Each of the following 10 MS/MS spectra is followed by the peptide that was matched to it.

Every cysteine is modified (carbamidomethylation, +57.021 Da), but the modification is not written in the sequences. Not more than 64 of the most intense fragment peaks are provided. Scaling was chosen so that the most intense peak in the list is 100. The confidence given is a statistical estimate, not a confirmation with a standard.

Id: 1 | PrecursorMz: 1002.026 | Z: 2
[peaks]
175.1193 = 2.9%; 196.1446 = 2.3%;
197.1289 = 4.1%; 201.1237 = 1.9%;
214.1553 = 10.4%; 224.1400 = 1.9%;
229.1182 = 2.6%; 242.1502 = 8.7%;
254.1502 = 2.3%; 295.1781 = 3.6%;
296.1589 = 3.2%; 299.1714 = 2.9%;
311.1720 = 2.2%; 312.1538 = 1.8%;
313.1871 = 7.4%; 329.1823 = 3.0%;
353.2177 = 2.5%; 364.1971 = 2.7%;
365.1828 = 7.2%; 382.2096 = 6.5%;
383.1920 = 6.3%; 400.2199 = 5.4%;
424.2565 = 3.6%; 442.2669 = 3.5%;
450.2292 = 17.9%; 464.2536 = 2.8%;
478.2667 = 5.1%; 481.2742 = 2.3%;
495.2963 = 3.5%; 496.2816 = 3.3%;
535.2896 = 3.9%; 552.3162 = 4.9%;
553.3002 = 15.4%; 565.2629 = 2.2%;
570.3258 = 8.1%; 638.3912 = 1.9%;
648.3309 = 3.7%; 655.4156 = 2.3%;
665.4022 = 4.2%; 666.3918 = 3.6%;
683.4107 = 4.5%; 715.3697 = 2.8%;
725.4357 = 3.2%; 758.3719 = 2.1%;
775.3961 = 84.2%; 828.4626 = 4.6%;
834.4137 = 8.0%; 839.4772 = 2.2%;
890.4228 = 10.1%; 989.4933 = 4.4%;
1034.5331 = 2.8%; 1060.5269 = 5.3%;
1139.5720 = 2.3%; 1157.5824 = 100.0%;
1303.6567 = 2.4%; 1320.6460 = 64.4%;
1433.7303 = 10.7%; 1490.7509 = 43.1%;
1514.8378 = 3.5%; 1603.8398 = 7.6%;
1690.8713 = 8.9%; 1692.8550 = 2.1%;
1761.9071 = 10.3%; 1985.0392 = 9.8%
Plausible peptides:
  QIASLGIYPAVDPLDSTSR	99%
PTMs: none; Formula: C88H143N23O30; Backbone bonds with an ion: 14 of 18
What each peak is: 175.1193 y1+, 201.1237 int SL, 214.1553 a2+, 224.1400 b2-H2O+, 229.1182 int LD, 242.1502 b2+, 295.1781 b3-H2O+, 296.1589 b3-NH3+, 312.1538 int VDP, 313.1871 b3+, 329.1823 int ASLG, 382.2096 b4-H2O+, 383.1920 b4-NH3+, 400.2199 b4+, 450.2292 y4+, 495.2963 b5-H2O+, 496.2816 b5-NH3+, 552.3162 b6-H2O+, 553.3002 b6-NH3+, 565.2629 y5+, 570.3258 b6+, 655.4156 a7+, 665.4022 b7-H2O+, 683.4107 b7+, 758.3719 y7-NH3+, 775.3961 y7+, 828.4626 b8-H2O+, 890.4228 y8+, 989.4933 y9+, 1060.5269 y10+, 1139.5720 y11-H2O+, 1157.5824 y11+, 1320.6460 y12+, 1433.7303 y13+, 1490.7509 y14+, 1603.8398 y15+, 1690.8713 y16+, 1761.9071 y17+

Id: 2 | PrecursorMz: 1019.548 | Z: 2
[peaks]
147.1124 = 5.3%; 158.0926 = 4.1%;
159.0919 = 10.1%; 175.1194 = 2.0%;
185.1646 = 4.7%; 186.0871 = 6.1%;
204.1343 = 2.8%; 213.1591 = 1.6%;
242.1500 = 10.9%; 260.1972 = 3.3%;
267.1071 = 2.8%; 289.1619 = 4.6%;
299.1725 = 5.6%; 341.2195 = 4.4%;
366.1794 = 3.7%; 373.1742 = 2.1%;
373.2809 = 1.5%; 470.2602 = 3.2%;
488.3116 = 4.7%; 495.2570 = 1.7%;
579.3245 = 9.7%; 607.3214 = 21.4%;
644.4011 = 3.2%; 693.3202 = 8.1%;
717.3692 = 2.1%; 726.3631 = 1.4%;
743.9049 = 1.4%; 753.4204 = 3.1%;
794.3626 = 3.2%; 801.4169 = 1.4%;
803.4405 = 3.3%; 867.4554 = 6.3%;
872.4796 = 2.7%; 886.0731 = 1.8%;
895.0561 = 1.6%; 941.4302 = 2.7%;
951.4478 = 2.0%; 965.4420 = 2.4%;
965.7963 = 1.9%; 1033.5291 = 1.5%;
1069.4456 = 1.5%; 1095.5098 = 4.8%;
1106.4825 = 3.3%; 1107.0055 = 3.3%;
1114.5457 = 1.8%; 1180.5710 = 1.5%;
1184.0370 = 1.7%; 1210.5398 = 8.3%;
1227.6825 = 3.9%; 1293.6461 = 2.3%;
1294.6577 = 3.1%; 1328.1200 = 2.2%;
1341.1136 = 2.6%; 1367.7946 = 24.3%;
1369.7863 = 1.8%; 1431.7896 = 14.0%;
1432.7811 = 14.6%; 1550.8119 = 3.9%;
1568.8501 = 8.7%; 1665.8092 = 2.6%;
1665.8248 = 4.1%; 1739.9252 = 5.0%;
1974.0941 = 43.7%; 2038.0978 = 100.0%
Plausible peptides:
  IQVEHPVTEM(ox)ITGVDLIK	99%
PTMs: oxidation on M10; Formula: C90H152N22O29S; Backbone bonds with an ion: 14 of 17
What each peak is: 147.1124 y1+, 242.1500 b2+, 260.1972 y2+, 341.2195 b3+, 366.1794 int VEH, 373.1742 int TGVD, 373.2809 y3+, 470.2602 b4+, 488.3116 y4+, 579.3245 a5+, 607.3214 b5+, 644.4011 y6+, 717.3692 b13-H2O++, 726.3631 b13++, 803.4405 b7+, 1033.5291 b9+, 1180.5710 b10+, 1293.6461 b11+, 1294.6577 b11+ M+1, 1431.7896 y13+, 1432.7811 y13+ M+1, 1550.8119 b14+, 1568.8501 y14+, 1665.8092 b15+, 2038.0978 p+

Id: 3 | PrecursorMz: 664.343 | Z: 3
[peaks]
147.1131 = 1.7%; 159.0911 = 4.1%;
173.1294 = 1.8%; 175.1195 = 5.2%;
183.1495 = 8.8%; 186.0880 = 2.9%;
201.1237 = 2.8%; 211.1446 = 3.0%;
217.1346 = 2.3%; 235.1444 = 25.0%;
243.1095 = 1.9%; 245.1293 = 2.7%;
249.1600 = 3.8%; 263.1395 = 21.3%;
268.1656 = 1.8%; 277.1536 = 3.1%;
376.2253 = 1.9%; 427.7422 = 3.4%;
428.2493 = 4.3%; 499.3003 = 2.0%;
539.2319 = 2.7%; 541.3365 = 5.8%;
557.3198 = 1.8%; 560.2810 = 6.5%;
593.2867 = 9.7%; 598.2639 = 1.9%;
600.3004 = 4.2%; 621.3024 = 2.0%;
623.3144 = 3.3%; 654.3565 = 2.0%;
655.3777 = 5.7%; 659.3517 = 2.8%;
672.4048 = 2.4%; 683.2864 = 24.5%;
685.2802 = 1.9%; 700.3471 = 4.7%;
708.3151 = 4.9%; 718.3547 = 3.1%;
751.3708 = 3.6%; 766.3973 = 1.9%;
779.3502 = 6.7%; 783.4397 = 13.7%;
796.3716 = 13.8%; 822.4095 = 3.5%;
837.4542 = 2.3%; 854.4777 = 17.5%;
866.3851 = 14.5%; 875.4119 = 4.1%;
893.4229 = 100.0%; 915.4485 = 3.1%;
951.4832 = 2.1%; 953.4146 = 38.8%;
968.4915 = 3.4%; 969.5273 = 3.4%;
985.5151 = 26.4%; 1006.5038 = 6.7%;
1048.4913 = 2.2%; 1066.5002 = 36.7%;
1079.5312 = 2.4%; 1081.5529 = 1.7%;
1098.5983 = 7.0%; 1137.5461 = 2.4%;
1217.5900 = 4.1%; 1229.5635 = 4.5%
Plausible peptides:
  KDLALNQAMIPLGSCTMK	99%
PTMs: only the fixed ones; Formula: C84H147N23O26S3; Backbone bonds with an ion: 11 of 17
What each peak is: 147.1131 y1+, 183.1495 int IP-CO, 211.1446 int IP, 243.1095 int NQ, 268.1656 int PLG, 427.7422 b8++, 428.2493 b4+, 539.2319 y4+, 541.3365 b5+, 655.3777 b6+, 683.2864 y6+, 779.3502 y7-NH3+, 783.4397 b7+, 796.3716 y7+, 837.4542 b8-NH3+, 854.4777 b8+, 875.4119 y8-H2O+, 893.4229 y8+, 968.4915 b9-NH3+, 985.5151 b9+, 1006.5038 y9+, 1098.5983 b10+, 1137.5461 y10+

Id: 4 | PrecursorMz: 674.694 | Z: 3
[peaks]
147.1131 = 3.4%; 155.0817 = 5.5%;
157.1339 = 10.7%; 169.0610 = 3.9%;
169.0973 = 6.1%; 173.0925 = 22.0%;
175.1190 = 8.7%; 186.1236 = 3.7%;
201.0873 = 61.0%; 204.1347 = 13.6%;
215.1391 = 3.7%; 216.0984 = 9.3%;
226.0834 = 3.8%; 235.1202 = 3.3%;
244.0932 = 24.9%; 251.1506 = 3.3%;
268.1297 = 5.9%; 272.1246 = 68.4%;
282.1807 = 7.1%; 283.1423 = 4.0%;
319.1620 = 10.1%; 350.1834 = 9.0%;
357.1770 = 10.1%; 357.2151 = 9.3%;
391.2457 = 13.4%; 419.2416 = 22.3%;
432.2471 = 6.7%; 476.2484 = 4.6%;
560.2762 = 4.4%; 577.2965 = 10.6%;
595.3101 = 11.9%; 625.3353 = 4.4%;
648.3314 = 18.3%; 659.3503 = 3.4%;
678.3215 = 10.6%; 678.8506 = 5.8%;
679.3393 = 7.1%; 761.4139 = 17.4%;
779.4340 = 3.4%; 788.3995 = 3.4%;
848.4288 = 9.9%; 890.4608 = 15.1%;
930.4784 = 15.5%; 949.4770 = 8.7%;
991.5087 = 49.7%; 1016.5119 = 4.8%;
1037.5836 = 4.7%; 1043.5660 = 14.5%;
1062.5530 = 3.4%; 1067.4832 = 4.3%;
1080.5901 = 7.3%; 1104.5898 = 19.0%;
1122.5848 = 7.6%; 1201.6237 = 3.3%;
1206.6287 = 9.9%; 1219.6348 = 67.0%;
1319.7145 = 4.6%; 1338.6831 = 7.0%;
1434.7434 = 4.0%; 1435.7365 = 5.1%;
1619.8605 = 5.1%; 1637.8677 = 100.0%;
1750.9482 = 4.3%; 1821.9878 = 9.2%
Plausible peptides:
  AEAIPALHPGQSAAIYLDGK	99%
PTMs: none; Formula: C91H144N24O28; Backbone bonds with an ion: 12 of 19
What each peak is: 147.1131 y1+, 155.0817 int PG, 169.0973 int PA, 173.0925 a2+, 186.1236 y2-H2O+, 201.0873 b2+, 204.1347 y2+, 216.0984 int QS, 235.1202 int HP, 251.1506 int LH, 272.1246 b3+, 282.1807 int AIP, 283.1423 int PGQ, 319.1620 y3+, 419.2416 int PALH, 432.2471 y4+, 577.2965 y5-H2O+, 595.3101 y5+, 678.8506 y13++, 761.4139 y7-H2O+, 779.4340 y7+, 1122.5848 y11+, 1201.6237 y12-H2O+, 1219.6348 y12+, 1338.6831 y13-H2O+, 1619.8605 y16-H2O+, 1637.8677 y16+, 1750.9482 y17+, 1821.9878 y18+

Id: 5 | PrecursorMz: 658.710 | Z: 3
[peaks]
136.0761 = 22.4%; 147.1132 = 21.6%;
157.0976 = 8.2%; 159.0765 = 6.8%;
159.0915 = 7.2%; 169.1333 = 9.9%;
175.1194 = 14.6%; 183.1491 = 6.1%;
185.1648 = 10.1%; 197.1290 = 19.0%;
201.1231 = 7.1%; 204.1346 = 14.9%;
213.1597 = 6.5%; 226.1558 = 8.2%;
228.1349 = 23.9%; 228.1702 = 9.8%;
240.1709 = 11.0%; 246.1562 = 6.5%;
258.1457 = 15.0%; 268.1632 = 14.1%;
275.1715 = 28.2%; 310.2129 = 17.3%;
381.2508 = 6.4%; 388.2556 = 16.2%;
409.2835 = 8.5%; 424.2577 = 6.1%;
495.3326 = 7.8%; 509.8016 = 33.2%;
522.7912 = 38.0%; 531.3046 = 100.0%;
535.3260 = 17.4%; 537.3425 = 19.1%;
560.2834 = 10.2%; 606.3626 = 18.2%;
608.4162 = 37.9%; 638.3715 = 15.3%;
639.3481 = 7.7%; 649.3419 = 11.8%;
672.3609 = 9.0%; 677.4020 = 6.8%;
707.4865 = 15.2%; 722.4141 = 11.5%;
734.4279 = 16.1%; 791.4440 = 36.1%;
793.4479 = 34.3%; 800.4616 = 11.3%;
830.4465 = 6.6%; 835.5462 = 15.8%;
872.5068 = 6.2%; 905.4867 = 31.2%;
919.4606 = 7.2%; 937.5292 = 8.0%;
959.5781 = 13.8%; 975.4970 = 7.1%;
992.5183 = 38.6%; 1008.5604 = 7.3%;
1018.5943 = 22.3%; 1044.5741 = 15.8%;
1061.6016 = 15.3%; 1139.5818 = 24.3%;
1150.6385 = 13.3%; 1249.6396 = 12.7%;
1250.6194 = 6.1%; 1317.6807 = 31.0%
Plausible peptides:
  VKAPVIVQFSNGGAAFIAGK	99%
PTMs: none; Formula: C92H148N24O24; Backbone bonds with an ion: 16 of 19
What each peak is: 147.1132 y1+, 204.1346 y2+, 228.1702 b2+, 258.1457 y3-NH3+, 268.1632 y5++, 275.1715 y3+, 310.2129 int PVI, 381.2508 int APVI, 388.2556 y4+, 409.2835 int PVIV, 495.3326 b5+, 535.3260 y5+, 537.3425 int PVIVQ, 606.3626 y6+, 608.4162 b6+, 677.4020 y7+, 707.4865 b7+, 734.4279 y8+, 791.4440 y9+, 835.5462 b8+, 905.4867 y10+, 975.4970 y11-NH3+, 992.5183 y11+, 1139.5818 y12+, 1249.6396 y13-H2O+, 1250.6194 y13-NH3+

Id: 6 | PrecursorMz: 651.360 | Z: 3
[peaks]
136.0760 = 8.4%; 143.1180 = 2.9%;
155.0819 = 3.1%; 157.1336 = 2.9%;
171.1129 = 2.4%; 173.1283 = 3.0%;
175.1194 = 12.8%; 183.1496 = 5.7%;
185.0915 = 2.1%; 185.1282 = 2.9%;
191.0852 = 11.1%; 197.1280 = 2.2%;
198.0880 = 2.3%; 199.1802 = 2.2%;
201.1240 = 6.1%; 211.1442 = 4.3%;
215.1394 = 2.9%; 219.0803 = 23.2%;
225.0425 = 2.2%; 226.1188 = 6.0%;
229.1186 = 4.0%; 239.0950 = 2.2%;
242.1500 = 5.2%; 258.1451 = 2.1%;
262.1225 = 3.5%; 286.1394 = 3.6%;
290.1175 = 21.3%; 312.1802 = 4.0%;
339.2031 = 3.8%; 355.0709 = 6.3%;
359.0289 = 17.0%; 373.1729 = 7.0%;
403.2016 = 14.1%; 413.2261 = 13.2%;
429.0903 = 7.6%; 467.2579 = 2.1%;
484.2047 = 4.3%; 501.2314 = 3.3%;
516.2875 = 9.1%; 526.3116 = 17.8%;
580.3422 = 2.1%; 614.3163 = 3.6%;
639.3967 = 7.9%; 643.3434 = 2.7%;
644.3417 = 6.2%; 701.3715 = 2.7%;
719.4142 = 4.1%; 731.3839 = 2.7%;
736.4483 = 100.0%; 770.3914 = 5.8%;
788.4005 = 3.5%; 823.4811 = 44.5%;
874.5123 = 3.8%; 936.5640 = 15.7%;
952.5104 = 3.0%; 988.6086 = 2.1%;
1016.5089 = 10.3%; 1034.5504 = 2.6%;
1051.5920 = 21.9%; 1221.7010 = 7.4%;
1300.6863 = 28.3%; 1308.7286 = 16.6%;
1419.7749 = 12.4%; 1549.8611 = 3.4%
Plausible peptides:
  M(ox)AALIQSGLDLSPIITHR	99%
PTMs: oxidation on M1; Formula: C85H146N24O26S; Backbone bonds with an ion: 16 of 17
What each peak is: 143.1180 int GL-CO, 155.0819 b2-CH4SO+, 157.1336 int AL-CO, 171.1129 int GL, 173.1283 int LS-CO, 175.1194 y1+, 183.1496 int PI-CO, 185.0915 int SP, 185.1282 int AL, 191.0852 a2+, 197.1280 int IT-H2O, 201.1240 int LS, 211.1442 int PI, 215.1394 int IT, 219.0803 b2+, 226.1188 b3-CH4SO+, 229.1186 int LD, 242.1500 int IQ, 258.1451 int SGL, 262.1225 a3+, 286.1394 int GLD, 290.1175 b3+, 312.1802 y2+, 339.2031 b4-CH4SO+, 373.1729 int SGLD, 403.2016 b4+, 413.2261 y3+, 516.2875 b5+, 526.3116 y4+, 639.3967 y5+, 644.3417 b6+, 731.3839 b7+, 736.4483 y6+, 770.3914 b8-H2O+, 788.4005 b8+, 823.4811 y7+, 936.5640 y8+, 952.5104 b10-CH4SO+, 1016.5089 b10+, 1051.5920 y9+, 1221.7010 y11+, 1308.7286 y12+, 1419.7749 y13-NH3+, 1549.8611 y14+

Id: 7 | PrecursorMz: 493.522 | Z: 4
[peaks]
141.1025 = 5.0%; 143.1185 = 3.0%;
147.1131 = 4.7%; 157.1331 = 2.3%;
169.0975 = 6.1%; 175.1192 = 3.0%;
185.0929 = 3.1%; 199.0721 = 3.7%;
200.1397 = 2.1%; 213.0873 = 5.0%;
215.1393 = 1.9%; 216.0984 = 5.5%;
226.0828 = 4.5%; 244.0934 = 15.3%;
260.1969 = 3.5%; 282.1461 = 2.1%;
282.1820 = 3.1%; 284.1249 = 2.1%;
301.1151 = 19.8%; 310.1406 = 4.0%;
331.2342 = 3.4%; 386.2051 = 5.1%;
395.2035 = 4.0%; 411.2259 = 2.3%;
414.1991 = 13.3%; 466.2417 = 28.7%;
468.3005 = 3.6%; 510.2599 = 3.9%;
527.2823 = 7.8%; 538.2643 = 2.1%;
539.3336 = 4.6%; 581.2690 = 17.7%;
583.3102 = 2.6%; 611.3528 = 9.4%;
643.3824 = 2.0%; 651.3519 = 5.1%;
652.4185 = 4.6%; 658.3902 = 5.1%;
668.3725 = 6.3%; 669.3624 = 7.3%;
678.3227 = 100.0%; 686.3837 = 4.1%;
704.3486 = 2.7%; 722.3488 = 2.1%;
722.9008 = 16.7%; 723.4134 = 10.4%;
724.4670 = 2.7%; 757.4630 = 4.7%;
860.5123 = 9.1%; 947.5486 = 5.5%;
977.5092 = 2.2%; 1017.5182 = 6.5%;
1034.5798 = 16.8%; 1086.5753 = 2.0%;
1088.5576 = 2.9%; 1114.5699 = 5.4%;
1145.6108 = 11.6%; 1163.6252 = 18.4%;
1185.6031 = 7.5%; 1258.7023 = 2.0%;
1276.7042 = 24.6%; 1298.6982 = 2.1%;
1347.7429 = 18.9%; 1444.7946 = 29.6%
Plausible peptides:
  NEGIIPALESSHALAHALK	99%
PTMs: none; Formula: C87H143N25O27; Backbone bonds with an ion: 15 of 18
What each peak is: 141.1025 int PA-CO, 147.1131 y1+, 169.0975 int PA, 216.0984 a2+, 226.0828 b2-H2O+, 244.0934 b2+, 260.1969 y2+, 282.1820 int IPA, 301.1151 b3+, 331.2342 y3+, 386.2051 a4+, 411.2259 int PALE, 414.1991 b4+, 510.2599 b5-NH3+, 527.2823 b5+, 539.3336 y5+, 652.4185 y6+, 722.9008 y14++, 860.5123 y8+, 947.5486 y9+, 1034.5798 y10+, 1145.6108 y11-H2O+, 1163.6252 y11+, 1258.7023 y12-H2O+, 1276.7042 y12+, 1347.7429 y13+, 1444.7946 y14+

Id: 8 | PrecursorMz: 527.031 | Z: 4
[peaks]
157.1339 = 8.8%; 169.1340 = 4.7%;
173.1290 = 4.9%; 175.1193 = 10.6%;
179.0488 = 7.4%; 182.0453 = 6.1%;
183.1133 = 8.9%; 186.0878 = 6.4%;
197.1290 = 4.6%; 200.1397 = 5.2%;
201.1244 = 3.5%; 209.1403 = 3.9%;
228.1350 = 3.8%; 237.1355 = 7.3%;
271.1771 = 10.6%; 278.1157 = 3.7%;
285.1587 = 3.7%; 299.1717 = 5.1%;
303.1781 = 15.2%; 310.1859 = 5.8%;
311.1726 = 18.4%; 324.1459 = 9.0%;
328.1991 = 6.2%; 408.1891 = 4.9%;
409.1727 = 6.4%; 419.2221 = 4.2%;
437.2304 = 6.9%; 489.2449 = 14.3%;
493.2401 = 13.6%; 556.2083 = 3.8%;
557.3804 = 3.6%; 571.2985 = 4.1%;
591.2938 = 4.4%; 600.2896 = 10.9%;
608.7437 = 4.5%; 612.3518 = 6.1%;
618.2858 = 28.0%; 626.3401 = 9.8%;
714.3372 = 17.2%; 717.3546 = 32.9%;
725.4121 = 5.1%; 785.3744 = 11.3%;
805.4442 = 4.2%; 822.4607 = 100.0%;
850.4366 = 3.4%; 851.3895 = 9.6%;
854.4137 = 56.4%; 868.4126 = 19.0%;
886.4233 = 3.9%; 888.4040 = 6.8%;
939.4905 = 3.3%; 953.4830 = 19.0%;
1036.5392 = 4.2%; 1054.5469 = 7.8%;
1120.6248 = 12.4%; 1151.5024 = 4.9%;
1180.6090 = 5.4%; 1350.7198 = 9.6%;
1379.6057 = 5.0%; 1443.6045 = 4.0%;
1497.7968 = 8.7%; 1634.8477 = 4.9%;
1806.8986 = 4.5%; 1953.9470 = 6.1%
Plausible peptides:
  HWLYNATVGAGLPVNHTVR	99%
PTMs: none; Formula: C96H145N29O25; Backbone bonds with an ion: 11 of 18
What each peak is: 175.1193 y1+, 186.0878 int GAG, 228.1350 int VGA, 285.1587 int VGAG, 299.1717 int GAGL, 311.1726 int PVN, 324.1459 b2+, 419.2221 b3-H2O+, 437.2304 b3+, 600.2896 b4+, 626.3401 y5+, 714.3372 b5+, 725.4121 y6+, 785.3744 b6+, 822.4607 y7+, 868.4126 b7-H2O+, 886.4233 b7+, 1120.6248 y11+

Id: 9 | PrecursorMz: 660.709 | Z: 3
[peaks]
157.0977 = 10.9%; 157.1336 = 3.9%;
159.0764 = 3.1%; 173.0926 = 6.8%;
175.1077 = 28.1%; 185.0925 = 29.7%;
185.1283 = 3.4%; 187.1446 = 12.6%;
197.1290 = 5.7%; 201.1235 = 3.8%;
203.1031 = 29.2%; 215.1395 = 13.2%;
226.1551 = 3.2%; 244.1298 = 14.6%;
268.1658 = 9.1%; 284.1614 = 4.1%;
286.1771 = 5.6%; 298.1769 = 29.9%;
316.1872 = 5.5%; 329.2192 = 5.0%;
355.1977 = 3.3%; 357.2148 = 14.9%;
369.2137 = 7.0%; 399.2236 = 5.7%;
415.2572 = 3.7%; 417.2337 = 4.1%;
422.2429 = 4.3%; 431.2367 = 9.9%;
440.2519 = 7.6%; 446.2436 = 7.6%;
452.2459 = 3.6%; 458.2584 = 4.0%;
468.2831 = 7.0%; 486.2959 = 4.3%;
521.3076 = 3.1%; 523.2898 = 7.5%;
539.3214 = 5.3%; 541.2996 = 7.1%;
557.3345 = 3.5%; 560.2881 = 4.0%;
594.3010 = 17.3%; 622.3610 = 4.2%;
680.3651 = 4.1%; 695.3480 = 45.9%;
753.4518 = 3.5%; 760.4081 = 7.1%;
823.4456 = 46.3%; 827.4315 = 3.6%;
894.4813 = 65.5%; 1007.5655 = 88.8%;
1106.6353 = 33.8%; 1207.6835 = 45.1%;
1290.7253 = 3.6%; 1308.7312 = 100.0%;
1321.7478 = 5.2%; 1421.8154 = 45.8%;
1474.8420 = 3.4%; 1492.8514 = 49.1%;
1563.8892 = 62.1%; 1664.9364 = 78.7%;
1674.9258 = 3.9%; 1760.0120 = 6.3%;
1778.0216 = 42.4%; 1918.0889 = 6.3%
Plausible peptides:
  TTLTAAITTVLAKTYGGAAR	99%
PTMs: none; Formula: C87H150N24O28; Backbone bonds with an ion: 14 of 19
What each peak is: 157.1336 int AI-CO, 173.0926 int TA, 175.1077 a2+, 185.0925 b2-H2O+, 185.1283 int AI, 187.1446 int TL-CO, 197.1290 int TL-H2O, 201.1235 int TV, 203.1031 b2+, 215.1395 int TL, 244.1298 int TAA, 268.1658 int LTA-H2O, 286.1771 int LTA, 298.1769 b3-H2O+, 316.1872 b3+, 357.2148 int LTAA, 399.2236 b4-H2O+, 415.2572 int ITTV, 417.2337 b4+, 431.2367 y5+, 541.2996 b6-H2O+, 594.3010 y6+, 695.3480 y7+, 823.4456 y8+, 894.4813 y9+, 1007.5655 y10+, 1106.6353 y11+, 1207.6835 y12+, 1290.7253 y13-H2O+, 1308.7312 y13+, 1421.8154 y14+, 1474.8420 y15-H2O+, 1492.8514 y15+, 1563.8892 y16+, 1664.9364 y17+, 1760.0120 y18-H2O+, 1778.0216 y18+

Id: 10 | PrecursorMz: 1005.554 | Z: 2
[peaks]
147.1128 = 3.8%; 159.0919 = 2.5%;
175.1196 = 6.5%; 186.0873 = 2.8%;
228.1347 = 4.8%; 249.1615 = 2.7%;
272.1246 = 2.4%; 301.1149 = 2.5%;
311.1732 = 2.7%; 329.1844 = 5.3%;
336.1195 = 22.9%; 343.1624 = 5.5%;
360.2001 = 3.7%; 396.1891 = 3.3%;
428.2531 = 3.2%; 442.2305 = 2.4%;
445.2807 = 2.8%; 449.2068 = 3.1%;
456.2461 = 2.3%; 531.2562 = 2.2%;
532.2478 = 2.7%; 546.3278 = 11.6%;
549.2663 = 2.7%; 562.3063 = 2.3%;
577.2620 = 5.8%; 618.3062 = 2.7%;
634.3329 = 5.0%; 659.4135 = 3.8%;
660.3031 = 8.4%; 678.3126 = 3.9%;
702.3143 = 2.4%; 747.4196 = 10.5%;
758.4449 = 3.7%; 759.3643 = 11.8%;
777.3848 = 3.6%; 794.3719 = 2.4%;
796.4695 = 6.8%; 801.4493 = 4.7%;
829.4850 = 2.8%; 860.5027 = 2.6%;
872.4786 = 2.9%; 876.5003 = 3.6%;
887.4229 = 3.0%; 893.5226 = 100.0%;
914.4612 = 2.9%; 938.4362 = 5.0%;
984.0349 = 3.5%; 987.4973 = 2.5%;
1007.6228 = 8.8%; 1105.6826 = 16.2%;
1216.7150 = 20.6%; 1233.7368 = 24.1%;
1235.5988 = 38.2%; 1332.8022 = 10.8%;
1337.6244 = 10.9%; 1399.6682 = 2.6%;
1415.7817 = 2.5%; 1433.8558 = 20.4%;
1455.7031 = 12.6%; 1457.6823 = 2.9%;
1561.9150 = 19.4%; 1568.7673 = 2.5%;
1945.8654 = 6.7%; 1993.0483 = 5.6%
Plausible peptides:
  GDYLGATVQVIPHITNAIK	99%
PTMs: none; Formula: C91H148N24O27; Backbone bonds with an ion: 12 of 18
What each peak is: 147.1128 y1+, 186.0873 int NA, 228.1347 int VQ, 311.1732 int TVQ-H2O, 329.1844 int TVQ, 336.1195 b3+, 428.2531 y4-NH3+, 445.2807 y4+, 449.2068 b4+, 546.3278 y5+, 549.2663 a6+, 577.2620 b6+, 634.3329 int PHITNA, 659.4135 y6+, 660.3031 b7-H2O+, 678.3126 b7+, 759.3643 b8-H2O+, 777.3848 b8+, 796.4695 y7+, 829.4850 y16-NH3++, 876.5003 y8-NH3+, 887.4229 b9-H2O+, 893.5226 y8+, 987.4973 b10-NH3+, 1105.6826 y10+, 1216.7150 y11-NH3+, 1233.7368 y11+, 1332.8022 y12+, 1433.8558 y13+, 1561.9150 y15+

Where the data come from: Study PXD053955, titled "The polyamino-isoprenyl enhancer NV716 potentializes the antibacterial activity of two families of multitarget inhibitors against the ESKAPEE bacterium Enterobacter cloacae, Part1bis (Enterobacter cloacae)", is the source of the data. Species of origin: Enterobacter cloacae. The protease used was trypsin. Instrument for these spectra: Q Exactive Plus. Fragment peaks have been charge-reduced to 1+ wherever their charge could be determined.